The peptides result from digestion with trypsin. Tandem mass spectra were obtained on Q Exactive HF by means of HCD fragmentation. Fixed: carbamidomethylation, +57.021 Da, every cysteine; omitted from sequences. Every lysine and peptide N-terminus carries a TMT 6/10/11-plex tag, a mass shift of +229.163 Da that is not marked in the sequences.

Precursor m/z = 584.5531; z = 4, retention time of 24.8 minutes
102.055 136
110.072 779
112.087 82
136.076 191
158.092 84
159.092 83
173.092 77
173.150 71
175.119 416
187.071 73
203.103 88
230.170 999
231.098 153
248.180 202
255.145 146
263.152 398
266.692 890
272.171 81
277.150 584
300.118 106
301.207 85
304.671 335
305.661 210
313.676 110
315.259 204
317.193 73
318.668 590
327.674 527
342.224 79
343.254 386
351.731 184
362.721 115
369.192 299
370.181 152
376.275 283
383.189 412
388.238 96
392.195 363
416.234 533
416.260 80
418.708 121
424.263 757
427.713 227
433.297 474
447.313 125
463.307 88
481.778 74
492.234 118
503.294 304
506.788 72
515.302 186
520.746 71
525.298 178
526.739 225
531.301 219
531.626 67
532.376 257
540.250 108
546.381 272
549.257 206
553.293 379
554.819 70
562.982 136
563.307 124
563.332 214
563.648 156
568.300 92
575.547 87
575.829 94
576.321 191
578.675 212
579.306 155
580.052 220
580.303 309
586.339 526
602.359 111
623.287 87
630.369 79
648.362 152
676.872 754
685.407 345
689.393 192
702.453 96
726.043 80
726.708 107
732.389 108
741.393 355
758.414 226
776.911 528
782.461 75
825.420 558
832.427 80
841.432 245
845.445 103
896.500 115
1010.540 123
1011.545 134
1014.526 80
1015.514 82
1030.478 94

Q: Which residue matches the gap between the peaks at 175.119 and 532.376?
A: The gap amounts to 357.257; the matching residue is lysine (K) with a TMT 6/10/11-plex tag at residue mass 357.258.

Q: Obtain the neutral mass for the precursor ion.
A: Result 2334.183 Da; calc: (m/z − 1.00728) × 4.

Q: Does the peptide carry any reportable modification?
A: Yes, the peptide is modified: deamidation on N15.

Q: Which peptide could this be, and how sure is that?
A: GEHTEAEGGIYDISN[Deamidated]KR, very high, 99%

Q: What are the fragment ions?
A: imm(E) 102.055, imm(H) 110.072, imm(R-NH3) 112.087, imm(Y) 136.076, y1-NH3 158.092, y1 175.119, EG internal 187.071, TE-CO internal 203.103, tag ion 230.170, TE internal 231.098, y2++ 266.692, b3++ 277.150, b4-H2O++ 318.668, b4++ 327.674, b5-H2O++ 383.189, a2 388.238, b5++ 392.195, b2 416.234, b6-H2O++ 418.708, y5++ 424.263, b6++ 427.713, y6++ 481.778, b7++ 492.234, b8++ 520.746, a3 525.298, y2 532.376, b9-H2O++ 540.250, b9++ 549.257, b3 553.293, y7++ 563.307, precursor-H2O++++ 580.052, precursor-H2O++++ iso1 580.303, y9++ 648.362, y10++ 676.872, y11-H2O++ 732.389, y11++ 741.393, y12++ 776.911, y13-H2O++ 832.427, y13++ 841.432

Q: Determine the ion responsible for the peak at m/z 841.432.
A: At m/z 841.432 the ion is y13++, which denotes the last 13 residues (EAEGGIYDISNKR), charge 2+.

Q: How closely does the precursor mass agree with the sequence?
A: Computed m/z 584.5537, giving -1.0 ppm error.